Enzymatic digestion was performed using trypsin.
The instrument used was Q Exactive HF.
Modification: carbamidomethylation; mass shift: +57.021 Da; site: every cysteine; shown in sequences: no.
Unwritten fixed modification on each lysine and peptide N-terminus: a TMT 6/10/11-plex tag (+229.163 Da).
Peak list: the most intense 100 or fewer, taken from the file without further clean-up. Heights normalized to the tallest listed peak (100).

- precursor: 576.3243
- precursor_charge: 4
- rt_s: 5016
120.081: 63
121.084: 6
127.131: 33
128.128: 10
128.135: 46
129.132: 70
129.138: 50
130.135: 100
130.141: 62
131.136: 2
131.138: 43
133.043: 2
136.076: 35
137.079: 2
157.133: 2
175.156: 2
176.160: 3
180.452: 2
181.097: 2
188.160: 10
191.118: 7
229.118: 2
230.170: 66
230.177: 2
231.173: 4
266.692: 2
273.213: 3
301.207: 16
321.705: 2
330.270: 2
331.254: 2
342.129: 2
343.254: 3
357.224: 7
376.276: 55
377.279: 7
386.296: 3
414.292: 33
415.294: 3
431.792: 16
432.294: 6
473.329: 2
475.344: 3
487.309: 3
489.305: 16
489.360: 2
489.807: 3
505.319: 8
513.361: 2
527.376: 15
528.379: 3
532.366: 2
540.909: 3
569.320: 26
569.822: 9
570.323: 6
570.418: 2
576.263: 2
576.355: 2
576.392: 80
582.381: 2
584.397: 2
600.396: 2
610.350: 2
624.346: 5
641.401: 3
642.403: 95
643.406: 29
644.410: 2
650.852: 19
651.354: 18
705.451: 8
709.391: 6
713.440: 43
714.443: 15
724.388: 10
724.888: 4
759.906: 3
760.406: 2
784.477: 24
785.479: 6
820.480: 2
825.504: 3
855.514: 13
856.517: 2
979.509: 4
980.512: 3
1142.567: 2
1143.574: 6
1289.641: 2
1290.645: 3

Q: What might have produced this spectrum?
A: ALLDAAAFYCDKEK (0.99)

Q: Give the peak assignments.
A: imm F = 120.081; imm F M+1 = 121.084; reporter = 127.131; reporter = 128.128; reporter = 128.135; reporter = 129.132; reporter = 129.138; reporter = 130.135; reporter = 130.141; reporter = 131.136; reporter = 131.138; imm C(cam) = 133.043; imm Y = 136.076; imm Y M+1 = 137.079; internal LD = 229.118; whole tag = 230.170; whole tag M+1 = 231.173; a1 = 273.213; b1 = 301.207; y1 = 376.276; y1 M+1 = 377.279; a2 = 386.296; b2 = 414.292; b2 M+1 = 415.294; y3^2 = 431.792; y3^2 M+1 = 432.294; y2-18 = 487.309; y4^2 = 489.305; y4^2 M+1 = 489.807; y2 = 505.319; b3 = 527.376; b3 M+1 = 528.379; y5^2 = 569.320; y5^2 M+1 = 569.822; y5^2 M+2 = 570.323; b4 = 642.403; b4 M+1 = 643.406; b4 M+2 = 644.410; y6^2 = 650.852; y6^2 M+1 = 651.354; b5 = 713.440; b5 M+1 = 714.443; y7^2 = 724.388; y7^2 M+1 = 724.888; y8^2 = 759.906; y8^2 M+1 = 760.406; b6 = 784.477; b6 M+1 = 785.479; b7 = 855.514; b7 M+1 = 856.517

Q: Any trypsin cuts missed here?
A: It contains 1, located after K12.